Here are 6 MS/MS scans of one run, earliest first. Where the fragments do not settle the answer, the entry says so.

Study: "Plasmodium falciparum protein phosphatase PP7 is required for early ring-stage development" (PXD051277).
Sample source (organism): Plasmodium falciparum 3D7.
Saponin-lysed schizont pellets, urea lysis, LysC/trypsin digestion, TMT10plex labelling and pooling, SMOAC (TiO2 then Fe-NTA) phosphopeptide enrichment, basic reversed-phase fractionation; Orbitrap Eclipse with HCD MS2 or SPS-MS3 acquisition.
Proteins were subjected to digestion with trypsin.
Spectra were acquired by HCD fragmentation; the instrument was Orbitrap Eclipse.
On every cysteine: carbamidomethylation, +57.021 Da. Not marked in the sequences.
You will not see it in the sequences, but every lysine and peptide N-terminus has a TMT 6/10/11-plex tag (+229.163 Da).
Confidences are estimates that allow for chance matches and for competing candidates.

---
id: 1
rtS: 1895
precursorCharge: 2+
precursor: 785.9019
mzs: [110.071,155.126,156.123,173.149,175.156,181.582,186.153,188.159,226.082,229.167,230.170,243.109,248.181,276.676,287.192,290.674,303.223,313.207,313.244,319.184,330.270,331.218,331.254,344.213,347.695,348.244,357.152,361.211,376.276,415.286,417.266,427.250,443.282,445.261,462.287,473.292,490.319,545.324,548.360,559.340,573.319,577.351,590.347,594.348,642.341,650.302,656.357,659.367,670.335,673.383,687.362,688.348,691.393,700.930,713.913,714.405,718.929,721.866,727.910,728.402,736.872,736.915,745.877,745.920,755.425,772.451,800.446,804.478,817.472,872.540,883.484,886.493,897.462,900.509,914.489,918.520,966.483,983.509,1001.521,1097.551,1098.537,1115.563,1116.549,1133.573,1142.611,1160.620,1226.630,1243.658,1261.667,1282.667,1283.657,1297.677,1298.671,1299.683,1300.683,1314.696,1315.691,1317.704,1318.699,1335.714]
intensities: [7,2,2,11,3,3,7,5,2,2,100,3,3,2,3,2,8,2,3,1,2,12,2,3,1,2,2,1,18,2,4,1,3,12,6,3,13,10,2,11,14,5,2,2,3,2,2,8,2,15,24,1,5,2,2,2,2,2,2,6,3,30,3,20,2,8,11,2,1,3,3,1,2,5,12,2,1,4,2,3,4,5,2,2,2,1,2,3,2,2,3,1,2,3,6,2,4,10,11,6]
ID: TNQNLNS[Phospho]NK
Confidence in the match: firm
Could also be: nothing close
Ion assignments:
y1+ 376.276
y2+ 490.319
b1+ 331.218
b2+ 445.261
b3+ 573.319
b4+ 687.362
b5+ 800.446
b6+ 914.489
y2-NH3+ 473.292
y3-H3PO4+ 559.340
y4-H3PO4+ 673.383
y6-H3PO4+ 900.509
y8-H3PO4+ 1142.611
b2-H2O+ 427.250
b4-NH3+ 670.335
b6-NH3+ 897.462
b7-H3PO4+ 983.509
b8-H3PO4+ 1097.551
a1+ 303.223
a2+ 417.266
a3+ 545.324
a4+ 659.367
a5+ 772.451
a6+ 886.493
p-H3PO4++ 736.915
internal NQN 357.152
intact tag 230.170

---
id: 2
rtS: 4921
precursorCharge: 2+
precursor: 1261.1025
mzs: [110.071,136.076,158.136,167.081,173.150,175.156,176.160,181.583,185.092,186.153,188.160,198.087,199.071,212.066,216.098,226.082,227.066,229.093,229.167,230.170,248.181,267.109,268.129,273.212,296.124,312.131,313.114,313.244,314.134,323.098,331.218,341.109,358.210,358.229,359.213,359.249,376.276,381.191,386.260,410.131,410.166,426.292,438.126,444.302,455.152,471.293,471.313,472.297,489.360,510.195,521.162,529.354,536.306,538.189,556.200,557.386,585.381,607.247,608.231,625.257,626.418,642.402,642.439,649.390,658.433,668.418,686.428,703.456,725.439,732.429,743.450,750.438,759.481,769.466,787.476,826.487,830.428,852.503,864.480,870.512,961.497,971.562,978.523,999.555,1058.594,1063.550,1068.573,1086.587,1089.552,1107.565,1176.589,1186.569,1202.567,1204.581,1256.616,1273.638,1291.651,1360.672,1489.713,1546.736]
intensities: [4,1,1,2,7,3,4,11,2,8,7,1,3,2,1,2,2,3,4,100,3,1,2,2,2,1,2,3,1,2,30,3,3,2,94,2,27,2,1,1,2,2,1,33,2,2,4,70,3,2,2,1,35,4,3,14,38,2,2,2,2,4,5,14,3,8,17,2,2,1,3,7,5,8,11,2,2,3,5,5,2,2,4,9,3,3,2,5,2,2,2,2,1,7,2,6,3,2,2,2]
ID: EIITTM[Oxidation]ES[Phospho]PSENNTICK
Confidence in the match: good
Could also be: nothing close
Ion assignments:
y1+ 376.276
y2+ 536.306
y3+ 649.390
y4+ 750.438
y5+ 864.480
y6+ 978.523
y7+ 1107.565
y9+ 1291.651
b1+ 359.213
b2+ 472.297
b3+ 585.381
b4+ 686.428
b5+ 787.476
b7+ 1063.550
y1-NH3+ 359.249
y4-H2O+ 732.429
y6-NH3+ 961.497
y7-H2O+ 1089.552
y8-H2O+ 1176.589
y9-H2O+ 1273.638
y10-H3PO4+ 1360.672
y11-H3PO4+ 1489.713
b4-H2O+ 668.418
b5-H2O+ 769.466
b6-CH4SO+ 870.512
b7-CH4SO+ 999.555
a1+ 331.218
a2+ 444.302
a3+ 557.386
a4+ 658.433
a5+ 759.481
internal PS-H2O 167.081
internal PS 185.092
internal NT-H2O 198.087
internal NT 216.098
internal NN 229.093
internal PSE-H2O 296.124
internal PSE 314.134
intact tag 230.170

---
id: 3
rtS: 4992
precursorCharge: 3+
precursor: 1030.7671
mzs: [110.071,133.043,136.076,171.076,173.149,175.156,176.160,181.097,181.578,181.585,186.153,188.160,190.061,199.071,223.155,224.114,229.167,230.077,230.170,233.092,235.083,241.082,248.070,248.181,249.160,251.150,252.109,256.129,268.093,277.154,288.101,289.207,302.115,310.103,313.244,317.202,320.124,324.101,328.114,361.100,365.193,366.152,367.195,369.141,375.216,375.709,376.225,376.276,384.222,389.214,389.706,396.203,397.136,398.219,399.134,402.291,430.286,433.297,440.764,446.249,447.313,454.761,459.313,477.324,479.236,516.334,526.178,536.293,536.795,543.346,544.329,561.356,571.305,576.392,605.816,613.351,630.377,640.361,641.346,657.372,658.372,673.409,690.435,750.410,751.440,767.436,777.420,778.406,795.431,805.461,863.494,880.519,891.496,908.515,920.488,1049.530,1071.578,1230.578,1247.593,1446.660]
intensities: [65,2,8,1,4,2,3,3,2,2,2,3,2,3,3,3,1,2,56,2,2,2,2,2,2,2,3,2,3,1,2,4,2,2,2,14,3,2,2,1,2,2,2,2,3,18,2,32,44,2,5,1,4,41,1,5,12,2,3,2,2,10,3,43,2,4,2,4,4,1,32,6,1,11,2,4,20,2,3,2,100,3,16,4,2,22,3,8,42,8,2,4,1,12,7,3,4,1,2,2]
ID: SLNNHIYCS[Phospho]MSES[Phospho]EEDDNVTK
Confidence in the match: tentative
Could also be: SLNNHIYCSMS[Phospho]ES[Phospho]EEDDNVTK, speculative; SLNNHIYCS[Phospho]MS[Phospho]ESEEDDNVTK, speculative
The peaks do not settle the modification site.
Ion assignments, assuming the first:
y1+ 376.276
y2+ 477.324
y3+ 576.392
y4+ 690.435
y5+ 805.461
y6+ 920.488
y7+ 1049.530
b1+ 317.202
b2+ 430.286
b3+ 544.329
b4+ 658.372
b5+ 795.431
b5++ 398.219
b6+ 908.515
b6++ 454.761
b7+ 1071.578
b7++ 536.293
y2-H2O+ 459.313
y4-NH3+ 673.409
y9-H3PO4+ 1247.593
b4-H2O+ 640.361
b4-NH3+ 641.346
b5-H2O+ 777.420
b5-NH3+ 778.406
b5-H2O++ 389.214
b5-NH3++ 389.706
b6-NH3+ 891.496
b6-NH3++ 446.249
a1+ 289.207
a2+ 402.291
a3+ 516.334
a4+ 630.377
a5+ 767.436
a6+ 880.519
internal HI-CO 223.155
internal NH-CO 224.114
internal DN 230.077
internal IY-CO 249.160
internal HI 251.150
internal NH 252.109
internal IY 277.154
internal YC 324.101
internal NHI 365.193
internal NNH 366.152
internal LNNH 479.236
imm(H) 110.071
imm(C(cam)) 133.043
imm(Y) 136.076
intact tag 230.170
b7++ 13C 536.795

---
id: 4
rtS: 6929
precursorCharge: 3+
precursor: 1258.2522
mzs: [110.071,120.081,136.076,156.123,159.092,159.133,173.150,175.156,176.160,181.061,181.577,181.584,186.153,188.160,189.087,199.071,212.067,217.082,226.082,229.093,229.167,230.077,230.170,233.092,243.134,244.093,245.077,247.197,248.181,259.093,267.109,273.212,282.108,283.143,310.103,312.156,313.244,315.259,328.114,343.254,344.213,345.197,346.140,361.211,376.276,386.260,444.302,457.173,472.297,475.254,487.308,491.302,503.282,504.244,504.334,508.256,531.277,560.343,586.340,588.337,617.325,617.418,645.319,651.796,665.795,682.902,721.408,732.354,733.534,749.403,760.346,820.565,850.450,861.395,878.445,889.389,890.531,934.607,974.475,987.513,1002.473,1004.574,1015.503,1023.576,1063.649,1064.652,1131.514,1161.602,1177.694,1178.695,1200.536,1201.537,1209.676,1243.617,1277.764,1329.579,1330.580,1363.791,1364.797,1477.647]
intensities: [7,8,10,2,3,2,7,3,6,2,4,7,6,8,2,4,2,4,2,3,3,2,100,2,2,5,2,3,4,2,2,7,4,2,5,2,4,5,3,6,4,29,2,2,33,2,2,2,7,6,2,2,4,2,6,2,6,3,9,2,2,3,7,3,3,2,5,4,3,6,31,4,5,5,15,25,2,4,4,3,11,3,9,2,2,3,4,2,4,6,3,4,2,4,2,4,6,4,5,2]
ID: DWNDEIES[Phospho]EFYSEENNVSVNENSKK
Confidence in the match: tentative
Could also be: DWNDEIESEFYS[Phospho]EENNVSVNENSKK, speculative; DWNDEIESEFY[Phospho]SEENNVSVNENSKK, speculative
The peaks do not settle the modification site.
Ion assignments, assuming the first:
y1+ 376.276
y2+ 733.534
y3+ 820.565
y4+ 934.607
y5+ 1063.649
y6+ 1177.694
y8+ 1363.791
b1+ 345.197
b2+ 531.277
b3+ 645.319
b4+ 760.346
b5+ 889.389
b6+ 1002.473
b7+ 1131.514
b8-H3PO4+ 1200.536
b9-H3PO4+ 1329.579
a2+ 503.282
a3+ 617.325
a4+ 732.354
a5+ 861.395
a6+ 974.475
imm(F) 120.081
imm(Y) 136.076
imm(W) 159.092
intact tag 230.170
y5+ 13C 1064.652
y6+ 13C 1178.695
b8-H3PO4+ 13C 1201.537
b9-H3PO4+ 13C 1330.580
y8+ 13C 1364.797

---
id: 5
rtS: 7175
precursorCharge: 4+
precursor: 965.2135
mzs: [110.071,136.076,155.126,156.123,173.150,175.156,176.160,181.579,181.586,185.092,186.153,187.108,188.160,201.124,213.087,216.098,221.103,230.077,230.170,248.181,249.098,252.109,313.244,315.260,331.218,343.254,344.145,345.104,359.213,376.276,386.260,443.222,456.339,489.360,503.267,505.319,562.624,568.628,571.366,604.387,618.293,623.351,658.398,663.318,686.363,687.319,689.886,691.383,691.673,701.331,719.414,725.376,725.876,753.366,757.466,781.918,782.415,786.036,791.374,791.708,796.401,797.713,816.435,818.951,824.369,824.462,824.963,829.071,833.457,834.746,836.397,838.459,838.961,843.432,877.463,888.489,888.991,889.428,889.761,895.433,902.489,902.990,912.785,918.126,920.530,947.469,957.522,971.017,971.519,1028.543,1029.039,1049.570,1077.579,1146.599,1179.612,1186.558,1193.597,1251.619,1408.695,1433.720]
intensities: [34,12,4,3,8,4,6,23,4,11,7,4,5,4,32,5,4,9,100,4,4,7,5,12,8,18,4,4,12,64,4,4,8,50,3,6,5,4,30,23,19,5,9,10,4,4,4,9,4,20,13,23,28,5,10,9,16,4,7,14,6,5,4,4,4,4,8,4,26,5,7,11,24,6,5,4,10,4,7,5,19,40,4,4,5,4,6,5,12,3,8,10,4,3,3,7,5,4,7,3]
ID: LIDSVYEERDIIQHNTNDDNS[Phospho]LMNDDIK
Confidence in the match: fair
Could also be: LIDSVYEERDIIQHNT[Phospho]NDDNSLMNDDIK, speculative
The peaks do not settle the modification site.
Ion assignments, assuming the first:
y1+ 376.276
y2+ 489.360
y3+ 604.387
y4+ 719.414
y5+ 833.457
y7+ 1077.579
b1+ 343.254
b2+ 456.339
b3+ 571.366
b4+ 658.398
b5+ 757.466
b6+ 920.530
b7+ 1049.570
b10++ 725.376
b11++ 781.918
b12++ 838.459
b13++ 902.489
b14++ 971.017
y5-NH3+ 816.435
y6-NH3+ 947.469
y8-H3PO4+ 1146.599
a1+ 315.260
internal DDI 344.145
internal NDD 345.104
imm(H) 110.071
imm(Y) 136.076
intact tag 230.170
b10++ 13C 725.876
b11++ 13C 782.415
b13++ 13C 902.990

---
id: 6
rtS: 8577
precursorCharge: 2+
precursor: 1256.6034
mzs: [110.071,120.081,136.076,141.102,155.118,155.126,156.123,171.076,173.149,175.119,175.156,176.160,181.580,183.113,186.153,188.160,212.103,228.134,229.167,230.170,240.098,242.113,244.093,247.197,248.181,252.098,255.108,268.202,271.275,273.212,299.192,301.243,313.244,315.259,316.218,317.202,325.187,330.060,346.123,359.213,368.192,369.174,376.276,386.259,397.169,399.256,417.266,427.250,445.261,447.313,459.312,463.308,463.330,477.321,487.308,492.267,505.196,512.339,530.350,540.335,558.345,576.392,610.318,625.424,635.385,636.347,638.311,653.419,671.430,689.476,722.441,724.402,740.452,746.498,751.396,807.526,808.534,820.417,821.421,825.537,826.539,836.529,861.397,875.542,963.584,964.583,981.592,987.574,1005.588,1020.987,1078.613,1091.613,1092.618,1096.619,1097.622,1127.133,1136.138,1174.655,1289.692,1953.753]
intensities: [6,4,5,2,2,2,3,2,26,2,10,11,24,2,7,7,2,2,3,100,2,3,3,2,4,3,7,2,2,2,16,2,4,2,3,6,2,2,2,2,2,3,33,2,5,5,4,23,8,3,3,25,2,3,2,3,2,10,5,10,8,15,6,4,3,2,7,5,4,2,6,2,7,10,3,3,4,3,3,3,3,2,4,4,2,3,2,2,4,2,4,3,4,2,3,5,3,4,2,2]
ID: S[Phospho]QLLSIQDM[Oxidation]S[Phospho]EEGLLSK
Confidence in the match: good
Could also be: nothing close
Ion assignments:
y1+ 376.276
y2+ 463.308
y3+ 576.392
y4+ 689.476
y5+ 746.498
y6+ 875.542
b1+ 397.169
b3+ 638.311
b4+ 751.396
b2-H3PO4+ 427.250
b3-H3PO4+ 540.335
b4-H3PO4+ 653.419
b5-H3PO4+ 740.452
b5-H2O+ 820.417
b7-H3PO4+ 981.592
b8-H3PO4+ 1096.619
a1+ 369.174
a3+ 610.318
intact tag 230.170
b5-H2O+ 13C 821.421